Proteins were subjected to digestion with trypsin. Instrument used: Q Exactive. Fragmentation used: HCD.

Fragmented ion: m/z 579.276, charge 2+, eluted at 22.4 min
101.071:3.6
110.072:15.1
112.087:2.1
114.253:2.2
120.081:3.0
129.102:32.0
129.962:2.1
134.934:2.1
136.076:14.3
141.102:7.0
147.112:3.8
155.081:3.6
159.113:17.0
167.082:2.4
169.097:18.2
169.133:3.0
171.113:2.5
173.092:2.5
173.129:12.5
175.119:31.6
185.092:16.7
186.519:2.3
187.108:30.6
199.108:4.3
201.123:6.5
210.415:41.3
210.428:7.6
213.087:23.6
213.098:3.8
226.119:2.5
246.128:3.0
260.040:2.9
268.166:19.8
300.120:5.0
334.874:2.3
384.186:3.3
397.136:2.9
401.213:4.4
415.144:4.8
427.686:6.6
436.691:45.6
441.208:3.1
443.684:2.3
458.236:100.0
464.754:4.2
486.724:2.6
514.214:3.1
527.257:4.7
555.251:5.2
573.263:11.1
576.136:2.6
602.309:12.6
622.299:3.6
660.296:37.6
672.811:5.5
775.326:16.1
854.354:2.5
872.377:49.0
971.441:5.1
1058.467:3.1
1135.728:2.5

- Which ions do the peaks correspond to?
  {"175.119": "y1 +R", "401.213": "y3 +PE", "458.236": "y4 +G", "573.263": "y5 +N[+0.9840]", "660.296": "y6 +S", "775.326": "y7 +D", "872.377": "y8 +P", "436.691": "y8^2", "971.441": "y9 +V", "1058.467": "y10 +S", "187.108": "b2 +VS", "384.186": "y3-17", "441.208": "y4-17", "555.251": "y5-18", "427.686": "y8-18^2", "169.097": "b2-18", "268.166": "b3-18", "159.113": "a2", "155.081": "internal GP", "185.092": "internal PD-28", "213.087": "internal PD", "300.120": "internal PDS", "415.144": "internal PDSN[+0.9840]", "112.087": "Imm-R-17"}

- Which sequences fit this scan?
  VSVPDSN[+0.9840]GPER 99%